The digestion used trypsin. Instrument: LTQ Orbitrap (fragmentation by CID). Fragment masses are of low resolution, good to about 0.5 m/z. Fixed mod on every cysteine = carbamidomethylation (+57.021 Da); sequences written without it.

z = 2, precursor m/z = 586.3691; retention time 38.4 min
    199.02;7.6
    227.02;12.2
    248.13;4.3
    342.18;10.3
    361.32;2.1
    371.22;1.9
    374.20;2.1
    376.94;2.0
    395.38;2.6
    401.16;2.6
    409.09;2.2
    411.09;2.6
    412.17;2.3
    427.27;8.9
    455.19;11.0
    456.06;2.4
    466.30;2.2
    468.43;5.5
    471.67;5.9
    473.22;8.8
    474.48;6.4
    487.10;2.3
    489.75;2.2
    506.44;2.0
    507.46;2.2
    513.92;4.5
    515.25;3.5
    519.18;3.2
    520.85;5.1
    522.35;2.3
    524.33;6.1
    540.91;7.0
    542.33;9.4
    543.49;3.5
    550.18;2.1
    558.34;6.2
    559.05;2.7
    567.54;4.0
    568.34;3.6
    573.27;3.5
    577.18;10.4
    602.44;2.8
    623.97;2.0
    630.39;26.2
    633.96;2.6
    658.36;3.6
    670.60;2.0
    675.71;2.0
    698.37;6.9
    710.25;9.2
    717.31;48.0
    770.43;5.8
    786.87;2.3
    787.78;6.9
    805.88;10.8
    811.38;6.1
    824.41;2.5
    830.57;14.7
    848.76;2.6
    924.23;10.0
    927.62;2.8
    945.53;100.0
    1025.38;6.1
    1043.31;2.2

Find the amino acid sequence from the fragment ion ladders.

In neutral form, the 2+ precursor at m/z 586.3691 has a mass of 1170.724 Da.

Here is the y series, read from the C-terminus and starting from water plus a proton (19.018):
y2 248.13: +229.11 = possibly D + N, or K/Q + T (order not shown)
y3 361.32: +113.19 = L/I
y4 474.48: +113.16 = L/I
y5 573.27: +98.79 = V
y6 630.39: +57.12 = G
y7 717.31: +86.92 = S
y8 830.57: +113.26 = L/I
y9 945.53: +114.96 = D
From the last y ion up to MH+: 226.20 = possibly E + P, or L/I + L/I (order not shown)

Series: b; read from: N-terminus; start: a proton (1.007):
b2 227.02: +226.01 = possibly E + P, or L/I + L/I (order not shown)
b3 342.18: +115.16 = D
b4 455.19: +113.01 = L/I
b5 542.33: +87.14 = S
b? 698.37: +156.04 = possibly R, or G + V (order not shown)
b? 811.38: +113.01 = L/I
Whole peptide (MH+, less water) minus the last b ion: 342.34 = possibly R + W (order not shown)

Combined: <226.01>DLSGVLL<229.11>. These steps give only the mass of each gap. Mass does not tell L from I, so L stands for either.

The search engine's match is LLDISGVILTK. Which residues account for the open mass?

Gap 226.01 -> LL (226.168)
Gap 229.11 -> TK (229.143)
The whole peptide comes to 1170.722 Da, against 1170.724 measured.

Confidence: 99%
Peak identities: y2 at 248.13; y3 at 361.32; y4 at 474.48; y5 at 573.27; y6 at 630.39; y7 at 717.31; y8 at 830.57; y9 at 945.53; y9^2+ at 473.22; b2 at 227.02; b3 at 342.18; b4 at 455.19; b5 at 542.33; b7 at 698.37; b8 at 811.38; y9-18 at 927.62; b5-18 at 524.33; a2 at 199.02; a4 at 427.27; parent-18^2+ at 577.18; b4 13C at 456.06; b5 13C at 543.49